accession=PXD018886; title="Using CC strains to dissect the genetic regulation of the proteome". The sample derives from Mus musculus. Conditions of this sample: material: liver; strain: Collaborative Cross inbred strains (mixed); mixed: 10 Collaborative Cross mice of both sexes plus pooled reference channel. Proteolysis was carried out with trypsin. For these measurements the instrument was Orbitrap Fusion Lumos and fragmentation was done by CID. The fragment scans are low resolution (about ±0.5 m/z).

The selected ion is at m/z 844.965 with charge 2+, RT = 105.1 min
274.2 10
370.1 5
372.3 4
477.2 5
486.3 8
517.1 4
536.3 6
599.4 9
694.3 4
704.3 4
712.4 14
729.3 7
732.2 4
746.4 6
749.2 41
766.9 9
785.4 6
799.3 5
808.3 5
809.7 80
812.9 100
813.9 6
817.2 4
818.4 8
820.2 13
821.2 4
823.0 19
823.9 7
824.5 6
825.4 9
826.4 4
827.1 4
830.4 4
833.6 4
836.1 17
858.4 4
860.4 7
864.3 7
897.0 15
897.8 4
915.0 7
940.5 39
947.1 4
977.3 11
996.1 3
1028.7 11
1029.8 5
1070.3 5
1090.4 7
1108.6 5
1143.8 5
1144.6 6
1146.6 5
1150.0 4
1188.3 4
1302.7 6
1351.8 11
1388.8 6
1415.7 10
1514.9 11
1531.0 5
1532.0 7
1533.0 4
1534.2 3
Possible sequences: {"[TMT6plex]-AANLLLDFTNPDR": "99%"}
Formula: C72[13C]4H122N19[15N]O23
Calculated mass: 1687.9096 Da
Share of listed intensity explained: 31%
Backbone bonds with an ion: 9 of 12
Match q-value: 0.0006
Protein match: Serine/threonine-protein kinase VRK2 (Vrk2, Q8BN21)
Location: 169-181
Protein's organism: Mus musculus
Interpreted peaks: y6 749.2; b7 940.5; precursor-18^2+ 836.1; b5 712.4; b12 1514.9; y8 977.3; b4 599.4; b6 825.4; b3 486.3; y9 1090.4; y7 864.3; b10 1302.7; y12 1388.8; y3-17 370.1; y6-17 732.2; b5-18 694.3; b2 372.3; b6 13C 826.4